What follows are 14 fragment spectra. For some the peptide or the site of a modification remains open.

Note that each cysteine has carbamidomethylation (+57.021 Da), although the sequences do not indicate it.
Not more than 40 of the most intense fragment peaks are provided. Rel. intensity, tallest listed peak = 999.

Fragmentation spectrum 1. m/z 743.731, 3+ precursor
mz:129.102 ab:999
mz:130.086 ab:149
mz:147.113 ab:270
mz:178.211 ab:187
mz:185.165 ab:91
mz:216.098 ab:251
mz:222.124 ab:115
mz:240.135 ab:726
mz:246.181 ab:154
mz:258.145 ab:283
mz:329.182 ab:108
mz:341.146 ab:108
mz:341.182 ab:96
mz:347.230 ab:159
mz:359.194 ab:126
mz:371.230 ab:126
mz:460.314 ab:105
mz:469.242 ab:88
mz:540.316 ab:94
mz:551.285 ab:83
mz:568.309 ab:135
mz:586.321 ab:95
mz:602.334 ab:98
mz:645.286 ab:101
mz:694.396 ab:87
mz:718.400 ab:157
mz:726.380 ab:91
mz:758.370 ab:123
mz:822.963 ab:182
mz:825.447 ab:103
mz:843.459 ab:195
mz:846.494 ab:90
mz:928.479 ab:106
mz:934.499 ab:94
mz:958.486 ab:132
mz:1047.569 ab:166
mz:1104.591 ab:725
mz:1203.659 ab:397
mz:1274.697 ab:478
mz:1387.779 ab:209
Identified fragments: no assignments
Peptide candidates: unassigned
Observed mass: 2228.171 Da

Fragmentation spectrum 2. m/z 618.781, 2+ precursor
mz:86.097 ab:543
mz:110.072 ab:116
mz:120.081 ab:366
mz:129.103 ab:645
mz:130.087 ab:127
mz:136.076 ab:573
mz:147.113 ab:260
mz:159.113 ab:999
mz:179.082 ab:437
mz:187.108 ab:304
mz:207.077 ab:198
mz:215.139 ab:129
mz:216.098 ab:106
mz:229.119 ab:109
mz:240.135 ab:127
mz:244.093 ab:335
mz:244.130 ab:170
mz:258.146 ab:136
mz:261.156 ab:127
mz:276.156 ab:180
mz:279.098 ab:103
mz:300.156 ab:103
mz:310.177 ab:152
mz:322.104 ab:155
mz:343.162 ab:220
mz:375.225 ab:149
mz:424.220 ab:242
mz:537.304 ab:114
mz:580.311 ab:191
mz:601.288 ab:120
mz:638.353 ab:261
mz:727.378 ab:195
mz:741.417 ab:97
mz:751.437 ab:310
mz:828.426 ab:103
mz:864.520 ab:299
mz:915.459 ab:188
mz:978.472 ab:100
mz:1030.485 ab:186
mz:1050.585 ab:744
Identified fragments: 147.113 y1 +K, 261.156 y2 +N, 424.220 y3 +Y, 580.311 y5 +GV, 727.378 y6 +F, 828.426 y7 +T, 915.459 y8 +S, 1030.485 y9 +D, 129.103 y1-18, 130.087 y1-17, 244.130 y2-17, 120.081 imm F, 136.076 imm Y
Peptide candidates: {"(ac)-YDSTFGVYNK at M+1": 0.90}
Cleavages seen: 8 of 9
Observed mass: 1235.547 Da (M+1 peak)
Order taken from the database: G6-V7

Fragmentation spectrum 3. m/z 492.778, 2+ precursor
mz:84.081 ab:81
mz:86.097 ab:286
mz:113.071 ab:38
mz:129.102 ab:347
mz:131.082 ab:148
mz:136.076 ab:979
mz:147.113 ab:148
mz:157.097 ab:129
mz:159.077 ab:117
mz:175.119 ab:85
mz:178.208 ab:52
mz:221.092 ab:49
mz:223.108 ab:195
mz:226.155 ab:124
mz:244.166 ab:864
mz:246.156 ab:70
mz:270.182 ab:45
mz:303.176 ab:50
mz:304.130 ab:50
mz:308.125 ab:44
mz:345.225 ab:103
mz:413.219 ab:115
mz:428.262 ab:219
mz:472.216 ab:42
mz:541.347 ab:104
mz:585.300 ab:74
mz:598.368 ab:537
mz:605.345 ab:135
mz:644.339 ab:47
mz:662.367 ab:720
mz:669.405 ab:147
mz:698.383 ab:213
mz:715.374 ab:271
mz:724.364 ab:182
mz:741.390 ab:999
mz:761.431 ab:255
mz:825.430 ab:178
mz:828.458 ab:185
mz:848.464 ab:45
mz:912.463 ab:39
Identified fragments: no assignments
Peptide candidates: not identified
Observed mass: 983.541 Da

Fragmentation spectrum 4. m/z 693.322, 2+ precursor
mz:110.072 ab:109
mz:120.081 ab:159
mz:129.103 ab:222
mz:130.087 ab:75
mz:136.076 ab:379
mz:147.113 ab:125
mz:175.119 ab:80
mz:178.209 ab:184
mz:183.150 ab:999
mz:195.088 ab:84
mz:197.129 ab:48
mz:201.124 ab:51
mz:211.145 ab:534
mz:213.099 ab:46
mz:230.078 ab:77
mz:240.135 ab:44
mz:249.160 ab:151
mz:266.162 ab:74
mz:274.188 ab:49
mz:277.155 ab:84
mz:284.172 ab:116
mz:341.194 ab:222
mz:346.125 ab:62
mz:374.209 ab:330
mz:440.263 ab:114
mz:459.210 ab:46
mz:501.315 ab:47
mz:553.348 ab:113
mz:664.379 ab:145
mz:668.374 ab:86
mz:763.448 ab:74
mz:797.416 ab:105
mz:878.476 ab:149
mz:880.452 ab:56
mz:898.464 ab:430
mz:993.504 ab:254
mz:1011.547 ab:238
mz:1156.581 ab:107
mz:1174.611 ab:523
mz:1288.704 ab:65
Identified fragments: 175.119 y1 +R, 274.188 y2 +V, 501.315 y4 +NI, 664.379 y5 +Y, 763.448 y6 +V, 878.476 y7 +D, 993.504 y8 +D, 136.076 imm Y
Peptide candidates: {"(ac)-DAYDDVYNIVR at M+1": 0.99}
Cleavages seen: 7 of 10
Observed mass: 1384.629 Da (M+1 peak)
Order taken from the database: D1-Y3, N8-I9

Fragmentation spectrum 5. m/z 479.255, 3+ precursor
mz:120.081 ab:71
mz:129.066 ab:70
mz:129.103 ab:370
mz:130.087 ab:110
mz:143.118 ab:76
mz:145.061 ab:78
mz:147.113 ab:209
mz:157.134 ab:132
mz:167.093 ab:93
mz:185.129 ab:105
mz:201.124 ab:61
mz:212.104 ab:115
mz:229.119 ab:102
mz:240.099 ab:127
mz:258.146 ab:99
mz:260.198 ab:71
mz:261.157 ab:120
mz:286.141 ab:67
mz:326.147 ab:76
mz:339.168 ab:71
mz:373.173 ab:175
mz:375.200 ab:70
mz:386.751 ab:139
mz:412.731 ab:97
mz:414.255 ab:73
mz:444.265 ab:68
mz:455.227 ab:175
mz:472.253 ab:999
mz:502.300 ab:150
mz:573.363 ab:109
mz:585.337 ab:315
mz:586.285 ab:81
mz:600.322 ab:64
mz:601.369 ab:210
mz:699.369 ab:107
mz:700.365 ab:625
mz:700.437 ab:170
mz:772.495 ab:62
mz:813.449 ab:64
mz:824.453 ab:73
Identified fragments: no assignments
Peptide candidates: unknown
Observed mass: 1434.743 Da

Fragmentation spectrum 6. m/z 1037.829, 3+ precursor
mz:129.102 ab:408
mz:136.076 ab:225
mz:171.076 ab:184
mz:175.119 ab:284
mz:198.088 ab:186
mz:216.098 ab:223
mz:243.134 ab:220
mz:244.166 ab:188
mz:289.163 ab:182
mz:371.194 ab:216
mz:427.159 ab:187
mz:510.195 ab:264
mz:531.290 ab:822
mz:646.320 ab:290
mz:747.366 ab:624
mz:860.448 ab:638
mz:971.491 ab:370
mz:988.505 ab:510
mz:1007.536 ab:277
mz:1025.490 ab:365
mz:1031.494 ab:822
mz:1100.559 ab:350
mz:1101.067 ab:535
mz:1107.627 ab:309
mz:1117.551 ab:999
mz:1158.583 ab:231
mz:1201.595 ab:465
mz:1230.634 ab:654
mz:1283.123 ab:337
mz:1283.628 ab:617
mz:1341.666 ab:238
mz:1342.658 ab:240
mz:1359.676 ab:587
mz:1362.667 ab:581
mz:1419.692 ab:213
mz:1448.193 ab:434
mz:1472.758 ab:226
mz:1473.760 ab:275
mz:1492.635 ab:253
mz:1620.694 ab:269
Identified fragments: no assignments
Peptide candidates: not identified
Observed mass: 3110.465 Da

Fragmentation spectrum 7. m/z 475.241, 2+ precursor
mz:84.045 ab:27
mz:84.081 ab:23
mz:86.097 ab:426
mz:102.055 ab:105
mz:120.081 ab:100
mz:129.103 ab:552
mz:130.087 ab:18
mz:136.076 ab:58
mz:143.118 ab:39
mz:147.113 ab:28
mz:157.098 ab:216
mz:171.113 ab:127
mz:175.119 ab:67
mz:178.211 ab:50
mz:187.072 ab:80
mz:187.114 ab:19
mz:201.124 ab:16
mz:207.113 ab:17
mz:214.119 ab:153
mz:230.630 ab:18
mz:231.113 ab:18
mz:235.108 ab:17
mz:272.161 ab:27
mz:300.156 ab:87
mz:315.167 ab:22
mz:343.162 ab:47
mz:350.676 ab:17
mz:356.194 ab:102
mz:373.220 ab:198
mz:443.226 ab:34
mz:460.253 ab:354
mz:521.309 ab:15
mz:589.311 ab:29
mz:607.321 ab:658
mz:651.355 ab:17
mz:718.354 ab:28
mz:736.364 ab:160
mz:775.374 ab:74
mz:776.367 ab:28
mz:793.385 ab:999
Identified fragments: no assignments
Peptide candidates: no confident match
Observed mass: 948.467 Da

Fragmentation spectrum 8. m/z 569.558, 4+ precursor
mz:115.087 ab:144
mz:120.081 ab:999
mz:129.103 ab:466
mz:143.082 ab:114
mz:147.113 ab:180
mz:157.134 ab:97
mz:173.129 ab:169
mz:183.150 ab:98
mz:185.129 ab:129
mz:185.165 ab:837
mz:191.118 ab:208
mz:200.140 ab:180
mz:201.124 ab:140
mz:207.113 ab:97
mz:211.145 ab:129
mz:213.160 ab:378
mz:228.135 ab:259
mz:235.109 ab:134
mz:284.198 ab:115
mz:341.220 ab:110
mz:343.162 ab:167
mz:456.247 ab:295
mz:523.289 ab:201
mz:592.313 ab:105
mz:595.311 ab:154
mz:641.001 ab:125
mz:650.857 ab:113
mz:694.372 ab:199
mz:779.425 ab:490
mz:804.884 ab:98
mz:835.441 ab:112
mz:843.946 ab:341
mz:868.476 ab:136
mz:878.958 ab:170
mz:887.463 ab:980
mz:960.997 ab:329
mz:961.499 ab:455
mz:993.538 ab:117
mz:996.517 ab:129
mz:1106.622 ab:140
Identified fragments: no assignments
Peptide candidates: not identified
Observed mass: 2274.203 Da

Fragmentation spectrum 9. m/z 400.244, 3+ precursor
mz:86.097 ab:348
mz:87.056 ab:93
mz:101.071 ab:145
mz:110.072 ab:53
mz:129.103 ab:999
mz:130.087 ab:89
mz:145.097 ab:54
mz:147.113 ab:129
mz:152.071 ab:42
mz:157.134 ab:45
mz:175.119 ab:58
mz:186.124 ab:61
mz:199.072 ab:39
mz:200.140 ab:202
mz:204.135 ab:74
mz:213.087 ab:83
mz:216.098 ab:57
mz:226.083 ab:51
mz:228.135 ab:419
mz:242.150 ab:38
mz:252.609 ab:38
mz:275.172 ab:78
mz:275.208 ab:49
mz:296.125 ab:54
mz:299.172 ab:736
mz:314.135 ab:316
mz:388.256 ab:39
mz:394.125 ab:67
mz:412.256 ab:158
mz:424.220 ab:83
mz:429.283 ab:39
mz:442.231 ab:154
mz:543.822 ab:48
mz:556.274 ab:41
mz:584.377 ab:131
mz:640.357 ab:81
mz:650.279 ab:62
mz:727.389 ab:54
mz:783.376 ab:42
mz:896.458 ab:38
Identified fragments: no assignments
Peptide candidates: no reliable match
Observed mass: 1197.710 Da

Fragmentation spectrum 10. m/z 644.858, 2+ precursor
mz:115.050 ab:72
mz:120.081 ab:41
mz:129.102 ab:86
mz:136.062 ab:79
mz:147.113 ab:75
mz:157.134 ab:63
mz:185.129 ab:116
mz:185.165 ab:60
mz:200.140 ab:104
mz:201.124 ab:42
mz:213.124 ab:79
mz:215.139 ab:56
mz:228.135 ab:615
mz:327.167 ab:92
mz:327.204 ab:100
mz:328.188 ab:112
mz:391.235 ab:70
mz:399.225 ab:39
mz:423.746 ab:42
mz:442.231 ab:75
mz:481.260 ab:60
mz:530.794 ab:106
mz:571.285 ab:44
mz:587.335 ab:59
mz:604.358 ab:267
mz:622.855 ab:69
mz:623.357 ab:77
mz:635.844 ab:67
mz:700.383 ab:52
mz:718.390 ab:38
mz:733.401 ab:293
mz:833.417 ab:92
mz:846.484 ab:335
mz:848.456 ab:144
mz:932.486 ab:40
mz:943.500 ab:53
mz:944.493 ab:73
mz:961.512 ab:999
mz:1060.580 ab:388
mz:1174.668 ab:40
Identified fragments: 147.113 y1 +K, 604.358 y5, 733.401 y6 +E, 846.484 y7 +L, 423.746 y7(2+), 1174.668 y10 +ITN, 228.135 b2 +NI, 129.102 y1-18, 587.335 y5-17, 943.500 y8-17, 200.140 a2, 635.844 p-18(2+)
Peptide candidates: {"NITNLEN(deam)TIKK": 0.99}
Cleavages seen: 6 of 10
Observed mass: 1287.701 Da
Order taken from the database: T3-N4, N7-K10

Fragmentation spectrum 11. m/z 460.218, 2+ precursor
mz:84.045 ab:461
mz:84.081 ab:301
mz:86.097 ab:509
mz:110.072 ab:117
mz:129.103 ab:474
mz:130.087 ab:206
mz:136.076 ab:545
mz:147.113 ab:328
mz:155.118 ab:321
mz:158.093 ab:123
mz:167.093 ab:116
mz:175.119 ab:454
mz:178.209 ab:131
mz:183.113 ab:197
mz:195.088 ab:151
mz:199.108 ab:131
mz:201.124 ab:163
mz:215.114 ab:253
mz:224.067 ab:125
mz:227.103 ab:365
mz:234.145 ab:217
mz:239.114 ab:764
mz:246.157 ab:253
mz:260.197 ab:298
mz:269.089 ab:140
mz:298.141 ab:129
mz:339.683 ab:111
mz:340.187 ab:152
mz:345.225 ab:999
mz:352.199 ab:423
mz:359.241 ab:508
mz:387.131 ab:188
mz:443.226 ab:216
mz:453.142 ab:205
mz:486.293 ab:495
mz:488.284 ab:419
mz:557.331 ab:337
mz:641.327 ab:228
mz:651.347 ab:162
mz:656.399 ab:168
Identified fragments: no assignments
Peptide candidates: unidentified
Observed mass: 918.421 Da

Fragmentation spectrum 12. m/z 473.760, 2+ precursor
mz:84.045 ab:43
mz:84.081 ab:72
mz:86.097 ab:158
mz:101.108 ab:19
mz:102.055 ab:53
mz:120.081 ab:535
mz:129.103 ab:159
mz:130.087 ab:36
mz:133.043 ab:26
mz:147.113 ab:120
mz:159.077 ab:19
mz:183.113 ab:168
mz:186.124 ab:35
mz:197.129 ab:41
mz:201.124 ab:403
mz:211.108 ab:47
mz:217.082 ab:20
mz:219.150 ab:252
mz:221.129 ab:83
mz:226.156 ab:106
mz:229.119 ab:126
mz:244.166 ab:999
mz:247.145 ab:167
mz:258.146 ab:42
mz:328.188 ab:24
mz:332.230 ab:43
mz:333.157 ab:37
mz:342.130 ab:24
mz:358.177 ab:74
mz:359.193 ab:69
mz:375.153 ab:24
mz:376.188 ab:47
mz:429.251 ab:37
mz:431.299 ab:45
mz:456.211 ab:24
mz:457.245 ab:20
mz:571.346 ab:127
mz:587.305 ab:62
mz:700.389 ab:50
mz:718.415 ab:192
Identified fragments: no assignments
Peptide candidates: no peptide assigned
Observed mass: 945.505 Da

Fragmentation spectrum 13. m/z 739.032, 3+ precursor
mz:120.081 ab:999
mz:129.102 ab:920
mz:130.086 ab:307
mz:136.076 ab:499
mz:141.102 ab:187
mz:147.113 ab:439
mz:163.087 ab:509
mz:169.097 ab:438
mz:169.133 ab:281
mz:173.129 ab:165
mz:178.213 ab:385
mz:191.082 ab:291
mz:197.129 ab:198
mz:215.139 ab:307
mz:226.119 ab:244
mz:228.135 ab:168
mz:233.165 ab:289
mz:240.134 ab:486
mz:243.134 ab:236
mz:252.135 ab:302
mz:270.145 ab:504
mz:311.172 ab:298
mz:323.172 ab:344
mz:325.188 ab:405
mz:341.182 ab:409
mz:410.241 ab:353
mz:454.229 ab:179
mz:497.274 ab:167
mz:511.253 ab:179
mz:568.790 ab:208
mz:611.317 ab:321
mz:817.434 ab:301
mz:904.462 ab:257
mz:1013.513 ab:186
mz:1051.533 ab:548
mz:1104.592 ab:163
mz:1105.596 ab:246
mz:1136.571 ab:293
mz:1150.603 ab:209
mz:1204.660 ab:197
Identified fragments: no assignments
Peptide candidates: not identified
Observed mass: 2214.074 Da

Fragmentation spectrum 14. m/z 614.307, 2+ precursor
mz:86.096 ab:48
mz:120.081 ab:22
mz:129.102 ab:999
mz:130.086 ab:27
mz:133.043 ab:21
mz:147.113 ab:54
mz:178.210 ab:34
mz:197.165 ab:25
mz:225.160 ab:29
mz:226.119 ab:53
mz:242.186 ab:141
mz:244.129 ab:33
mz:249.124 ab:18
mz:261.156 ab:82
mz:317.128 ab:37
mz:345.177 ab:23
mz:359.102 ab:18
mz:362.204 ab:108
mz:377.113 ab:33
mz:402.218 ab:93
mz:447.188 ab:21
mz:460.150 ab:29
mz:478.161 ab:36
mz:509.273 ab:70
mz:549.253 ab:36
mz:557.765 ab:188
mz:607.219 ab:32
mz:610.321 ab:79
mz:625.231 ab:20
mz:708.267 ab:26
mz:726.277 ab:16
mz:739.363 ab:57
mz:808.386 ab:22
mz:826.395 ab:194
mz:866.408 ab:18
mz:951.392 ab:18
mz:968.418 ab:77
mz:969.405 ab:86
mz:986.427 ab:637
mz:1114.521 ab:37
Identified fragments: no assignments
Peptide candidates: none found
Observed mass: 1226.599 Da

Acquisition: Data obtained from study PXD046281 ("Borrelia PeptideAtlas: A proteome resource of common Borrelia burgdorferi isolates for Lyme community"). Sample from Borreliella burgdorferi.